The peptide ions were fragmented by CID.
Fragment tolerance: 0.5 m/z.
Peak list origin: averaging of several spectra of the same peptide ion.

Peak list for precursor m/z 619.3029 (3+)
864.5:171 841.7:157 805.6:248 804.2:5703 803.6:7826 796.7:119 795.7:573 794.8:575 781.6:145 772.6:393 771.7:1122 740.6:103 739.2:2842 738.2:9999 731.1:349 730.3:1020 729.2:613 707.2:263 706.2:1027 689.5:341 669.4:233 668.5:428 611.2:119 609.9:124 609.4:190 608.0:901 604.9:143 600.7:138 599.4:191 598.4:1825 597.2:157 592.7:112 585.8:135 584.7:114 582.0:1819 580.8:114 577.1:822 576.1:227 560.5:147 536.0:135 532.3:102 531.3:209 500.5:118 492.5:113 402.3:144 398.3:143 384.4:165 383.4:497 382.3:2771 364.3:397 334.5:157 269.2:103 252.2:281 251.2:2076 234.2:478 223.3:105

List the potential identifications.
IHMPYTNAM[+15.9949]IHEVQR (confident)

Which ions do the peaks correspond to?
b2 at 251.2, b3-18 at 364.3, b3 at 382.3, b3 iso1 at 383.4, y4 at 531.3, y14^3 at 582.0, y10^2 at 608.0, y5 at 668.5, y5 iso1 at 669.4, y11^2 at 689.5, y12^2 at 738.2, y13^2 at 803.6

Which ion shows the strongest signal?
The signal at m/z 738.2 is annotated y12^2: the last 12 residues (PYTNAMIHEVQR), charge 2+.